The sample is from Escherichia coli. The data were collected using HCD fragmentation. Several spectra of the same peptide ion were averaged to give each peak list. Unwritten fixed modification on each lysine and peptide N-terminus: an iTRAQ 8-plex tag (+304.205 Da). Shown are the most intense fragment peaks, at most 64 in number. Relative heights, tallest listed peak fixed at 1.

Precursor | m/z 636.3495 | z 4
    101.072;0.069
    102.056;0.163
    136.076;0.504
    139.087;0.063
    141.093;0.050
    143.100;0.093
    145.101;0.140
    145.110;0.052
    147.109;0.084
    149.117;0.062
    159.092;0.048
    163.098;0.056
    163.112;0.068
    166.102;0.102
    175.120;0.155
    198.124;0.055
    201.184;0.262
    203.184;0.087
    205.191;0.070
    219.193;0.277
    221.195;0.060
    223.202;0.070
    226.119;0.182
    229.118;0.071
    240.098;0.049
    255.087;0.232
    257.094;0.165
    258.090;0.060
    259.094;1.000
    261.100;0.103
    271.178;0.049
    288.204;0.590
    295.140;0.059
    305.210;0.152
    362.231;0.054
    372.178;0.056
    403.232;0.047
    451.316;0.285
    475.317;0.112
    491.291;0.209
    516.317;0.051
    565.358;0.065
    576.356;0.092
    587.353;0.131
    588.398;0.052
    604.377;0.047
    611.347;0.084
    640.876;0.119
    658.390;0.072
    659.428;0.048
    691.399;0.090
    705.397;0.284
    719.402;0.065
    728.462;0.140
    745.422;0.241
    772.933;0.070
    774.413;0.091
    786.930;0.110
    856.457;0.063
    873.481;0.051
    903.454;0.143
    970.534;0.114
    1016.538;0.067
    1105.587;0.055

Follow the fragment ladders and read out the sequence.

The precursor appears at m/z 636.3495 with charge 4+; its neutral mass is 2541.369 Da.

y ladder (C-terminus first), start = water + proton (19.018):
y1 175.120: +156.102 = R
y2 288.204: +113.084 = L/I
y3 403.232: +115.028 = D
y4 516.317: +113.085 = L/I
y5 587.353: +71.036 = A
y6 658.390: +71.037 = A
y7 745.422: +87.032 = S
y8 873.481: +128.059 = Q
y9 970.534: +97.053 = P
Last y ion to MH+: 1571.84 = residues left unassigned

With a proton (1.007) as the starting point, the b ladder from the N-terminus reads:
b1 491.291: +490.284 = W with the terminal +304.21
b2 604.377: +113.086 = L/I
b3 719.402: +115.025 = D

Given the precursor mass, the b ion at 719.402 and the y ion at 970.534 break bonds that are 853.45 apart: residues left unassigned

Result: WLD<853.45>PQSAALDLR, incomplete where a mass is shown. Read L as L or I.

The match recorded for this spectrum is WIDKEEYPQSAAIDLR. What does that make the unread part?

K[+304.2054]EEY accounts for the 853.45 gap (calc. 853.449).
Total: 2541.369 Da calculated, 2541.369 Da from the precursor.

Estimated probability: 99%
Fragment ions:
175.12	y1
288.20	y2
403.23	y3
516.32	y4
587.35	y5
658.39	y6
745.42	y7
873.48	y8
970.53	y9
491.29	b1
604.38	b2
719.40	b3
576.36	b4++
640.88	b5++
705.40	b6++
786.93	b7++
271.18	y2-NH3
856.46	y8-NH3
691.40	int. KEE
101.07	immonium Q
102.06	immonium E
136.08	immonium Y
159.09	immonium W
305.21	tag ion